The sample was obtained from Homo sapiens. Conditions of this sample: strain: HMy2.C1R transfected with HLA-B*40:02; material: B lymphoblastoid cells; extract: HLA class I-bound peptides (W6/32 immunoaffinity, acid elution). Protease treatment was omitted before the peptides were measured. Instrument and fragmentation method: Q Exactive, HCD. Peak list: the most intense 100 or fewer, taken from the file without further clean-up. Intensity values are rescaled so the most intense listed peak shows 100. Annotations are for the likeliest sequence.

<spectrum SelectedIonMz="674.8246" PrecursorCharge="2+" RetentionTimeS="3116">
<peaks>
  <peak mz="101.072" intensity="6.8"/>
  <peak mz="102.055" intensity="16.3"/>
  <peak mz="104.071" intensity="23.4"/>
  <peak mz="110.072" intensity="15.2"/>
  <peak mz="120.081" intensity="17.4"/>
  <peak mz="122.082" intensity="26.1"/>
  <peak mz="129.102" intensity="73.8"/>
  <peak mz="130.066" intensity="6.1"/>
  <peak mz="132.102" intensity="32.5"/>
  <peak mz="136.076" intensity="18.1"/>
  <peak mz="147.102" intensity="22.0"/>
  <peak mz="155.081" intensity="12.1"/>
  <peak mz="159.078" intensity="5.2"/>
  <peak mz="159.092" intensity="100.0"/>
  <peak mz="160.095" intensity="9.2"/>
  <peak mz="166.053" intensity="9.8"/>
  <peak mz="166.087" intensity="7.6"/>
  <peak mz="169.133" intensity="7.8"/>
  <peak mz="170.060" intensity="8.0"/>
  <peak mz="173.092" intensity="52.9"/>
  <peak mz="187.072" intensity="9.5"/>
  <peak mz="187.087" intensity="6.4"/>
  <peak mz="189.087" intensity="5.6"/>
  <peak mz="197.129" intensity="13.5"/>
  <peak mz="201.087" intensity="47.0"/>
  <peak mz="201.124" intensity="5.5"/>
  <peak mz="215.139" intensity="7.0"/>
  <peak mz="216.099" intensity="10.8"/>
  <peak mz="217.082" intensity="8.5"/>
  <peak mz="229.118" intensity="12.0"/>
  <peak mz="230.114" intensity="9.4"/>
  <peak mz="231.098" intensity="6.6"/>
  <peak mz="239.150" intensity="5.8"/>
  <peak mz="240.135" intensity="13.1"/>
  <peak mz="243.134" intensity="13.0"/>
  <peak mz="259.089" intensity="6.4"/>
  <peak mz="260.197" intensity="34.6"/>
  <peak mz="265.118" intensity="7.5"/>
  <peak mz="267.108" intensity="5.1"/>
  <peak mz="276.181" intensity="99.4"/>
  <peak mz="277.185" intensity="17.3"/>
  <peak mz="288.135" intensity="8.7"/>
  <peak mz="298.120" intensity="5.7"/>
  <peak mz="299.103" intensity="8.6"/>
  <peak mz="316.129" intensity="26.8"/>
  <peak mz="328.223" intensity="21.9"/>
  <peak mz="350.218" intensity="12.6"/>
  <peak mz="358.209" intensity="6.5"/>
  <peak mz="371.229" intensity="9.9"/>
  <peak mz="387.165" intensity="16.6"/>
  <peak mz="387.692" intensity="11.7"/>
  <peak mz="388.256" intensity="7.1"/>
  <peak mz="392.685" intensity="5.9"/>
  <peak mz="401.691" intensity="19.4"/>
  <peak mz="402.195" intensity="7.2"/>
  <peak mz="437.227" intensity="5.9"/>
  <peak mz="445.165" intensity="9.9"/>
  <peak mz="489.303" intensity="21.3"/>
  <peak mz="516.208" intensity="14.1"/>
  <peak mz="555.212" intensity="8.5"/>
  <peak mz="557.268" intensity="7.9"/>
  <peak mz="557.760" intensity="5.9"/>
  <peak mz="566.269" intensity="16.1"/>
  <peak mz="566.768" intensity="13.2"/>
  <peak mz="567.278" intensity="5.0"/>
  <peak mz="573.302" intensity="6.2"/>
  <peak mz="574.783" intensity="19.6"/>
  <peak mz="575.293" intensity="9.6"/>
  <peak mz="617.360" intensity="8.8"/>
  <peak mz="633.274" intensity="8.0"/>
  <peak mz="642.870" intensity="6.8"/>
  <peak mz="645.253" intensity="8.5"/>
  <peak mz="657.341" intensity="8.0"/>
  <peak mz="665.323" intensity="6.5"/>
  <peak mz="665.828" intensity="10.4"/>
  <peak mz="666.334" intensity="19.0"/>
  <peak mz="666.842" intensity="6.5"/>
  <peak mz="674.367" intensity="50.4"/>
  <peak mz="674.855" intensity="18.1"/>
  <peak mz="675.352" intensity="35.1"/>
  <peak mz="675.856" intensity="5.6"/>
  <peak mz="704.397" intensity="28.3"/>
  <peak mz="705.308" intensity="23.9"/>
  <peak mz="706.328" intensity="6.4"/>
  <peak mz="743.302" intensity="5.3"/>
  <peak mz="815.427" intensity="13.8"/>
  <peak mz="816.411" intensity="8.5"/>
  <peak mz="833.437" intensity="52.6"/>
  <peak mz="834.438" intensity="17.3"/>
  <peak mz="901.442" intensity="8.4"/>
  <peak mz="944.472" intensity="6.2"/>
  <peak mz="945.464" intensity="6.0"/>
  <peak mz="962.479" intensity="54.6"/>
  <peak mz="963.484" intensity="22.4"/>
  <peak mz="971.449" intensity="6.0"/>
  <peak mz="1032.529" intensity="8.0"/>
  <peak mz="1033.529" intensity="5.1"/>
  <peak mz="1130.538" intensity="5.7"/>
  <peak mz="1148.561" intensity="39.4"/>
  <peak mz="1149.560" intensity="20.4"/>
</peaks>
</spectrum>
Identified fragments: 132.102 = y1 | 260.197 = y2 | 388.256 = y3 | 489.303 = y4 | 617.360 = y5 | 704.397 = y6 | 833.437 = y7 | 962.479 = y8 | 1148.561 = y9 | 574.783 = y9 2+ | 201.087 = b2 | 387.165 = b3 | 516.208 = b4 | 645.253 = b5 | 371.229 = y3-NH3 | 815.427 = y7-H2O | 816.411 = y7-NH3 | 944.472 = y8-H2O | 566.269 = y9-NH3 2+ | 173.092 = a2 | 189.087 = int ES-CO | 216.099 = int SQ | 217.082 = int ES | 230.114 = int QT | 288.135 = int EW-CO | 298.120 = int EW-H2O | 316.129 = int EW | 358.209 = int TQK | 101.072 = immonium Q | 102.055 = immonium E | 159.092 = immonium W | 160.095 = immonium W isotope | 566.768 = y9-NH3 2+ isotope | 834.438 = y7 isotope | 963.484 = y8 isotope | 1149.560 = y9 isotope
Top hit: AEWEESQTQKI (99%)
Modifications: none
Molecular formula: C58H89N15O22
Theoretical neutral mass: 1347.6307 Da
Mass error: +3.0 ppm
Share of listed intensity explained: 47%
Cleavages seen: 9 of 10
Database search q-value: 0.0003
Protein's organism: Homo sapiens
Neutral mass: 1347.635 Da